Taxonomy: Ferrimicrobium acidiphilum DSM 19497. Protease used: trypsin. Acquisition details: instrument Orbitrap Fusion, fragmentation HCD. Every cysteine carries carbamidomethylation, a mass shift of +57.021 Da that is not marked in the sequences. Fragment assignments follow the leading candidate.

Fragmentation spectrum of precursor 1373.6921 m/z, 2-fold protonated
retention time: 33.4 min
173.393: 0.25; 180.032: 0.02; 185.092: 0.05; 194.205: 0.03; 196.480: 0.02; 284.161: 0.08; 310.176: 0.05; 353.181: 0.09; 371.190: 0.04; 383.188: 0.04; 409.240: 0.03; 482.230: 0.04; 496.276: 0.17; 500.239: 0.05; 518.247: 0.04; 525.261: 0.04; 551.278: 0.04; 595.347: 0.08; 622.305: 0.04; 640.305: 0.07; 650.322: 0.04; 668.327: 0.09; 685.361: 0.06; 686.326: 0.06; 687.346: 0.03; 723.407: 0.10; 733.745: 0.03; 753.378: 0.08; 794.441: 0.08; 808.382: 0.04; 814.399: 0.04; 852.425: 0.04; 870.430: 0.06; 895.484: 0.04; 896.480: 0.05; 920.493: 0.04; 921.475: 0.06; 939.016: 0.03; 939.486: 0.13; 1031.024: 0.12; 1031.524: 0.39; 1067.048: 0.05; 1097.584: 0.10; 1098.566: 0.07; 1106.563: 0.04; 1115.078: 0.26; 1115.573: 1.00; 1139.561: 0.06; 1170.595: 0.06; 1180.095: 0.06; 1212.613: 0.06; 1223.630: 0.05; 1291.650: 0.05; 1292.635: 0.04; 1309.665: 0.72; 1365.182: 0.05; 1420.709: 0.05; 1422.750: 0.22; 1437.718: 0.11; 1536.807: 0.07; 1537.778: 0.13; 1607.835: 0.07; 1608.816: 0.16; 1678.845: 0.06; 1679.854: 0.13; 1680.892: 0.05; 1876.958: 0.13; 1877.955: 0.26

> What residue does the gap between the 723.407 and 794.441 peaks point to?
The step is 71.034; alanine (A) has residue mass 71.037 and matches it.

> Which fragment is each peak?
310.176 = y2 | 409.240 = y3 | 496.276 = y4 | 595.347 = y5 | 723.407 = y7 | 794.441 = y8 | 895.484 = y9 | 1097.584 = y11 | 1212.613 = y12 | 1309.665 = y13 | 1422.750 = y14 | 1536.807 = y15 | 1607.835 = y16 | 1678.845 = y17 | 1876.958 = y19 | 1031.024 = y21^2 | 1115.078 = y23^2 | 518.247 = b5 | 686.326 = b7 | 870.430 = b9 | 1139.561 = b12 | 1437.718 = b15 | 1291.650 = y13-H2O | 1292.635 = y13-NH3 | 1106.563 = y23-NH3^2 | 1170.595 = y24-H2O^2 | 284.161 = b3-H2O | 371.190 = b4-H2O | 500.239 = b5-H2O | 668.327 = b7-H2O | 852.425 = b9-H2O | 1420.709 = b15-NH3 | 1365.182 = p-NH3^2 | 185.092 = int PS | 353.181 = int PAPS | 551.278 = int PAPSPT | 1877.955 = y19 iso1

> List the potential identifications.
#1 TSLSQ(+0.98)PAPSPTAANLPDTTTAGAVSVYK (0.98)

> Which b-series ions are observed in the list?
b5, b7, b9, b12 and b15.